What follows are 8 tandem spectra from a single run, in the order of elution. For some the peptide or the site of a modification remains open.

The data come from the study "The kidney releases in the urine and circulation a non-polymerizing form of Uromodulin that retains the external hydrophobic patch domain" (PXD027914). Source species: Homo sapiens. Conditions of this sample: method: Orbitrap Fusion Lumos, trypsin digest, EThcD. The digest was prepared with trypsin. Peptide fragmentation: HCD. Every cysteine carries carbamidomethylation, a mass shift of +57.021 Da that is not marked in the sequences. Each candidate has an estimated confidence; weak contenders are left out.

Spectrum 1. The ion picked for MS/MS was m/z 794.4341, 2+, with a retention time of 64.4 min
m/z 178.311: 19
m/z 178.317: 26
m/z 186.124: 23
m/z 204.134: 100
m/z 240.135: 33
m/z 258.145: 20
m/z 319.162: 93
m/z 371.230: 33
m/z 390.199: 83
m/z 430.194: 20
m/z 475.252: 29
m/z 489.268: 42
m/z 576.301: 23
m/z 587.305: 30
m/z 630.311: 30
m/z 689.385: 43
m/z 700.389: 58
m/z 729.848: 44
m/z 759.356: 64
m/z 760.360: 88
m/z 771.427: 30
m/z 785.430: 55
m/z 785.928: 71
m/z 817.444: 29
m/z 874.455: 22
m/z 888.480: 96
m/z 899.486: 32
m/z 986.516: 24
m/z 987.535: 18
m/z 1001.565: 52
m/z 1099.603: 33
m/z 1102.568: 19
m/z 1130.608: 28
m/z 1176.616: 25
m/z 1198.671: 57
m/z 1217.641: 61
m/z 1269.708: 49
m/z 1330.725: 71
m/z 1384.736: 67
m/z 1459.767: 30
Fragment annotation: 186.124 (y2-H2O) | 204.134 (y2) | 240.135 (b2-H2O) | 258.145 (b2) | 319.162 (y3) | 371.230 (b3) | 390.199 (y4) | 489.268 (y5) | 587.305 (b5) | 689.385 (y7) | 700.389 (b6) | 771.427 (b7) | 785.430 (precursor-H2O++) | 785.928 (precursor-NH3++) | 817.444 (y8) | 888.480 (y9) | 899.486 (b8) | 986.516 (b9) | 1001.565 (y10) | 1099.603 (b10) | 1130.608 (y11) | 1198.671 (b11) | 1217.641 (y12) | 1269.708 (b12) | 1330.725 (y13) | 1384.736 (b13) | 1459.767 (y14)
Putative peptide: KELSEIAQSIVAN[+0.9840]GK
Conf.: 0.99
Theoretical neutral mass: 1586.8516 Da
Precursor error: +1.3 ppm
Bonds covered: 13 of 14
Species: Homo sapiens
Neutral mass: 1586.854 Da

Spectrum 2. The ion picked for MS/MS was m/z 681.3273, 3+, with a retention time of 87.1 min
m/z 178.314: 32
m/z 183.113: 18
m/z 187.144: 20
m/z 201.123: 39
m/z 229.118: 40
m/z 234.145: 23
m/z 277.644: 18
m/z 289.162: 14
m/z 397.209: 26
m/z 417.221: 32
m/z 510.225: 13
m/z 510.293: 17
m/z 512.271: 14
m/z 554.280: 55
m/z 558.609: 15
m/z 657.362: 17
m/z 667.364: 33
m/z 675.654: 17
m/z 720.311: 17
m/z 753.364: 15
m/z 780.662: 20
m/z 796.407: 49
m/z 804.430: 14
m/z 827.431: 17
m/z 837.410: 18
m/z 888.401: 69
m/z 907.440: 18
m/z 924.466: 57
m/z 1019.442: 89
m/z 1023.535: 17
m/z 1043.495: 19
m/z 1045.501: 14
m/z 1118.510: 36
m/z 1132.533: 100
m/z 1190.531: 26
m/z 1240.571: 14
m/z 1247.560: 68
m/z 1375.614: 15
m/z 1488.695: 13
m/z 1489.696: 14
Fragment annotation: 277.644 (y5++) | 289.162 (y3) | 417.221 (y4) | 510.225 (b9++) | 512.271 (y9++) | 554.280 (y5) | 667.364 (y6) | 675.654 (precursor-NH3+++) | 720.311 (b6) | 796.407 (y7) | 888.401 (b8) | 907.440 (y8-NH3) | 924.466 (y8) | 1019.442 (b9) | 1023.535 (y9) | 1118.510 (b10) | 1375.614 (b12) | 1488.695 (b13) | 1489.696 (b13 13C)
Putative peptide: D[-18.0106]GFRDFPAMVQELHQGGR
Conf.: 0.45
Alternatives: DGFRD[-18.0106]FPAMVQELHQGGR (prob. 0.45)
Species: Homo sapiens
Neutral mass: 2040.960 Da

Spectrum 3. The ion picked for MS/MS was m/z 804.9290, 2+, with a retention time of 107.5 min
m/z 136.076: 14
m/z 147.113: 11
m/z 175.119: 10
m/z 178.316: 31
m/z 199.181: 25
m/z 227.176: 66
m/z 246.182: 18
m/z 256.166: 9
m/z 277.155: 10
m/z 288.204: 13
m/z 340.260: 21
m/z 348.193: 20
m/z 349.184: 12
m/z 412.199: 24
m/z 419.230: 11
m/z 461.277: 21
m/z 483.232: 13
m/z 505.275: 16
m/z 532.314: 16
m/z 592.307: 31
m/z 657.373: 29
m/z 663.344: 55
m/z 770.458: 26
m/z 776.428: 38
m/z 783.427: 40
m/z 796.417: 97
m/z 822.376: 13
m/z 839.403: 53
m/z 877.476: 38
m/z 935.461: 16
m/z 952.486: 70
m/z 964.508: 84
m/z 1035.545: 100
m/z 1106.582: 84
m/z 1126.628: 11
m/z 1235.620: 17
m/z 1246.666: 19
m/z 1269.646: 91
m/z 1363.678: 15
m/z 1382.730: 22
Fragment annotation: 147.113 (y1) | 246.182 (y2) | 412.199 (PWQ internal) | 483.232 (b4) | 657.373 (y5) | 770.458 (y6) | 796.417 (precursor-NH3++) | 822.376 (b7-NH3) | 839.403 (b7) | 935.461 (b8-NH3) | 952.486 (b8) | 1126.628 (y9) | 1235.620 (b10) | 1363.678 (b11)
Putative peptide: [+43.0058]-RAPDLQDLPWQVK
Conf.: 0.70
Neutral mass: 1607.843 Da

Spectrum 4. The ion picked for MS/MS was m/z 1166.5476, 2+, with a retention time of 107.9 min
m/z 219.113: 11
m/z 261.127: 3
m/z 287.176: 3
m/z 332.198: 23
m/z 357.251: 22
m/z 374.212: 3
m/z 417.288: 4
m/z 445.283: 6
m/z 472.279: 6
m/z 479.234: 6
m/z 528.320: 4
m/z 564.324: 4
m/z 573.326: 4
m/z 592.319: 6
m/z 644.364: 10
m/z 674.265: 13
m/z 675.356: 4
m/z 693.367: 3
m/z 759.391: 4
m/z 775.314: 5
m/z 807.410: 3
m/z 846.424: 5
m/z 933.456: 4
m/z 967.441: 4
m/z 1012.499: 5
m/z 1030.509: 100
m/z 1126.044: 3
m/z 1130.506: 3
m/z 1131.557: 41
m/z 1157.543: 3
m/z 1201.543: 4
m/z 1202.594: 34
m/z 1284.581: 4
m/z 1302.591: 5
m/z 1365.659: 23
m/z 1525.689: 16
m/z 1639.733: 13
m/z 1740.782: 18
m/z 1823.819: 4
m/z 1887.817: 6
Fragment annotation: 219.113 (b2) | 261.127 (LM[+15.9949] internal) | 332.198 (b3) | 357.251 (y3) | 374.212 (LLM[+15.9949] internal) | 417.288 (a4) | 445.283 (b4) | 472.279 (y4) | 528.320 (b5-CH4SO) | 564.324 (a5) | 573.326 (y5) | 592.319 (b5) | 644.364 (y6) | 675.356 (b6-H2O) | 693.367 (b6) | 759.391 (y7) | 807.410 (b7) | 846.424 (y8) | 933.456 (y9) | 967.441 (b8) | 1012.499 (y10-H2O) | 1030.509 (y10) | 1130.506 (b9) | 1131.557 (y11) | 1157.543 (precursor-H2O++) | 1201.543 (b10) | 1202.594 (y12) | 1284.581 (b11-H2O) | 1302.591 (b11) | 1365.659 (y13) | 1525.689 (y14) | 1639.733 (y15) | 1740.782 (y16) | 1823.819 (y17-CH4SO) | 1887.817 (y17)
Putative peptide: FALLM[+15.9949]TNCYATPSSN[+0.9840]ATDPLK
Conf.: 0.99
Theoretical neutral mass: 2331.0763 Da
Precursor error: +1.9 ppm
Bonds covered: 17 of 20
Species: Homo sapiens
Neutral mass: 2331.081 Da

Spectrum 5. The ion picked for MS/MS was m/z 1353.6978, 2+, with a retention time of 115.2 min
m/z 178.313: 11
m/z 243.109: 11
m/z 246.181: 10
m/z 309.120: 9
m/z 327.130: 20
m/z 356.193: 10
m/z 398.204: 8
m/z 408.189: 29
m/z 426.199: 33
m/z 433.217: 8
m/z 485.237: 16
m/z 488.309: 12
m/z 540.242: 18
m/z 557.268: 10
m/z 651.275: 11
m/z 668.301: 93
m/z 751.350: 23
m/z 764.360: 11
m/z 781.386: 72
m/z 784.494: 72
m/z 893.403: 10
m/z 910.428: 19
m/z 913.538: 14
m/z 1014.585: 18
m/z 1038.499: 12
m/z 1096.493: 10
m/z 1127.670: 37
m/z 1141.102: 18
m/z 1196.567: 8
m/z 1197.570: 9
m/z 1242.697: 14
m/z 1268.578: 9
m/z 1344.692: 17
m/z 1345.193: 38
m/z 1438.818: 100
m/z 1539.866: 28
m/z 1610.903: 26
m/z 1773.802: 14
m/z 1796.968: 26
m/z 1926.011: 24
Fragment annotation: 243.109 (NQ internal) | 246.181 (y2) | 327.130 (b4-H2O) | 356.193 (NQI internal) | 426.199 (b5-H2O) | 485.237 (NQIE internal) | 488.309 (y4) | 540.242 (b6-H2O) | 668.301 (b7-H2O) | 781.386 (b8-H2O) | 784.494 (y7) | 910.428 (b9-H2O) | 913.538 (y8) | 1014.585 (y9) | 1096.493 (b11-H2O) | 1127.670 (y10) | 1268.578 (b13-H2O) | 1344.692 (precursor-H2O++) | 1345.193 (precursor-NH3++)
Putative peptide: ADGTVNQIEGEATPVN[-17.0265]LTEPAKLEVK
Conf.: 0.30
Neutral mass: 2705.381 Da

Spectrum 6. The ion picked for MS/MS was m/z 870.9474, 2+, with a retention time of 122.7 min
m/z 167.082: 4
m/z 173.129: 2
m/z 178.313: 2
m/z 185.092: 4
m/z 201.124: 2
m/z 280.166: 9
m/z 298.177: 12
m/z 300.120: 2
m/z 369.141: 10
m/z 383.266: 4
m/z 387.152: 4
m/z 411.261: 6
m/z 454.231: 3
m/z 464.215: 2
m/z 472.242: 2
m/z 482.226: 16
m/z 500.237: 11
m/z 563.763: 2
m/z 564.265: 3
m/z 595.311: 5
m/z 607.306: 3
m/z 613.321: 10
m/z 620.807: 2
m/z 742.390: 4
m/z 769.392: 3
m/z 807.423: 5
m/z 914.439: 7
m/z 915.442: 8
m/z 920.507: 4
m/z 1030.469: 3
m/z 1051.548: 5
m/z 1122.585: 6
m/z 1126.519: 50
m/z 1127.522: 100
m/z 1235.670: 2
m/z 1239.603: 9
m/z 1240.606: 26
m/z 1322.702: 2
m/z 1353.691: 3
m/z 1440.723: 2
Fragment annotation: 173.129 (a2) | 201.124 (b2) | 607.306 (y7) | 807.423 (y9) | 920.507 (y10) | 1051.548 (y11) | 1122.585 (y12) | 1235.670 (y13) | 1322.702 (y14)
Putative peptide: SISMSLAMLSLGAGSSTK
Conf.: 0.90
Theoretical neutral mass: 1739.8798 Da
Precursor error: +0.3 ppm
Bonds covered: 8 of 17
Species: Homo sapiens
Neutral mass: 1739.880 Da
Specificity: one end was not made by the enzyme

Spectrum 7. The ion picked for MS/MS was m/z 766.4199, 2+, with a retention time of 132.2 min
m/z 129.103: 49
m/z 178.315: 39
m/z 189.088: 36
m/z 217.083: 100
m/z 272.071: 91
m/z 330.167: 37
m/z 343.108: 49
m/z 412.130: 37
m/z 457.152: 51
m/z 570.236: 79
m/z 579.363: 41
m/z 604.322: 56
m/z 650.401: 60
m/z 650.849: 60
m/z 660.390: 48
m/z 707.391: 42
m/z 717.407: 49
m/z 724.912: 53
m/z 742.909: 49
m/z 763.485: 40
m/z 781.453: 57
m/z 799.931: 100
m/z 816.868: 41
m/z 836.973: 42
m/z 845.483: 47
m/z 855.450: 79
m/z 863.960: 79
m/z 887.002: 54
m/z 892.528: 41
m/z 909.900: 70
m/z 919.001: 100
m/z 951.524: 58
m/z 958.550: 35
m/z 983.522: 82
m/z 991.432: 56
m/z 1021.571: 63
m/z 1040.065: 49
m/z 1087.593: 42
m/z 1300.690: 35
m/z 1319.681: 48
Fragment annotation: 604.322 (y5) | 717.407 (y6) | 958.550 (y8) | 1087.593 (y9) | 1300.690 (b11) | 1319.681 (y11)
Putative peptide: LVTMEQLLWVSGR
Conf.: 0.90
Theoretical neutral mass: 1530.8228 Da
Precursor error: +1.6 ppm
Bonds covered: 6 of 12
Species: Homo sapiens
Neutral mass: 1530.825 Da
Specificity: one end was not made by the enzyme

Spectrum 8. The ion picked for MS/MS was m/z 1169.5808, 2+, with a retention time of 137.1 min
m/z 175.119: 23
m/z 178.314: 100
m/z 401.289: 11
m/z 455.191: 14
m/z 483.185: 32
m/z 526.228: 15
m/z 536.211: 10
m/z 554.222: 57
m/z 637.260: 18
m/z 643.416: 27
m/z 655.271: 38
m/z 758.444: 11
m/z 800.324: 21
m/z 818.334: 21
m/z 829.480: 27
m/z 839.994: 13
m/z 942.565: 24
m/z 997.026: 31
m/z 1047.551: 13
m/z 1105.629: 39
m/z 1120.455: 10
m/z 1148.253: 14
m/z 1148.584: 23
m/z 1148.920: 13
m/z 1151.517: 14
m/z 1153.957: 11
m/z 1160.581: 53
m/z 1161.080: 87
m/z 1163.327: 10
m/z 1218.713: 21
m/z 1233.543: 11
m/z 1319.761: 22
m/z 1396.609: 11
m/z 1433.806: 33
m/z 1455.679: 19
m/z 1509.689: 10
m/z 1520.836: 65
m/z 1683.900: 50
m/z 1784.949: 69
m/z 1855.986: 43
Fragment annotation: 175.119 (y1) | 401.289 (y3) | 455.191 (a4) | 483.185 (b4) | 526.228 (a5) | 536.211 (b5-H2O) | 554.222 (b5) | 637.260 (b6-H2O) | 643.416 (y5) | 655.271 (b6) | 758.444 (y6) | 800.324 (b7-H2O) | 818.334 (b7) | 829.480 (y7) | 942.565 (y8) | 997.026 (y17++) | 1047.551 (y18++) | 1105.629 (y9) | 1120.455 (b10) | 1160.581 (precursor-H2O++) | 1161.080 (precursor-NH3++) | 1218.713 (y10) | 1233.543 (b11) | 1319.761 (y11) | 1396.609 (b12) | 1433.806 (y12) | 1509.689 (b13) | 1520.836 (y13) | 1683.900 (y14) | 1784.949 (y15) | 1855.986 (y16)
Putative peptide: N[+0.9840]ETHATYSNTLYLADEIIIR
Conf.: 0.98
Theoretical neutral mass: 2337.1489 Da
Precursor error: -0.8 ppm
Bonds covered: 16 of 19
Species: Homo sapiens
Neutral mass: 2337.147 Da